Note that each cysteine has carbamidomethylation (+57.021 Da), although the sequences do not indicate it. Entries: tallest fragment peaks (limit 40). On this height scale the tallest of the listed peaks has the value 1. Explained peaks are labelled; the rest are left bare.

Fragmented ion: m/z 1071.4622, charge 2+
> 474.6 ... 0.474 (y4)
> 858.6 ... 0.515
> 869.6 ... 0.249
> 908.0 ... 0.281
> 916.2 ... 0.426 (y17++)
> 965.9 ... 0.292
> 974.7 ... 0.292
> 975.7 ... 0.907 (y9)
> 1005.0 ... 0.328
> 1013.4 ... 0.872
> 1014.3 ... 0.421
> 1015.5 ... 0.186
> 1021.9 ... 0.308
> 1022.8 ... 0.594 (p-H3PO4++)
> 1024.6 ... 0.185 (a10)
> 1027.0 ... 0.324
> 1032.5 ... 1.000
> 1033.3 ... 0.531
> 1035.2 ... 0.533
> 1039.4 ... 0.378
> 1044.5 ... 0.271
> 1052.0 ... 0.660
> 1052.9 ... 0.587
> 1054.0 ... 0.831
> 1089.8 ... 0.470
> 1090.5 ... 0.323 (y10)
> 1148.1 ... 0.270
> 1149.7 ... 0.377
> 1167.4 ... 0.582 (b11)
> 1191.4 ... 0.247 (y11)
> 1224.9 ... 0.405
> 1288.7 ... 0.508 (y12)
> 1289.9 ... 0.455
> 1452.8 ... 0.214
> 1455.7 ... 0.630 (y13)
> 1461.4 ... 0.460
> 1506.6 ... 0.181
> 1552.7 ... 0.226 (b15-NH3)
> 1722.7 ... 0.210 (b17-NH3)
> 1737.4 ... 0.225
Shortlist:
1. VIVNSSSS[Phospho]PTDGDDDVAVER (0.65)
2. VIVNSS[Phospho]SSPTDGDDDVAVER (0.15)
3. VIVNSSS[Phospho]SPTDGDDDVAVER (0.10)
4. VIVNS[Phospho]SSSPTDGDDDVAVER (0.05)
Neutral mass: 2140.910 Da

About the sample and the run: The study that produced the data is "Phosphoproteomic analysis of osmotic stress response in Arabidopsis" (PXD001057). The sample was sourced from Arabidopsis thaliana. Recorded for this sample: strain: Columbia-0; genotype: wild type; time: 10 d growth, 5 min treatment; medium: modified Murashige and Skoog liquid medium with 1% sucrose; extract: soluble fraction, phosphopeptides enriched by TiO2; fraction: SCX fraction 4. The peptides were measured on LTQ Orbitrap. MS2 resolution: low (0.5 m/z tolerance).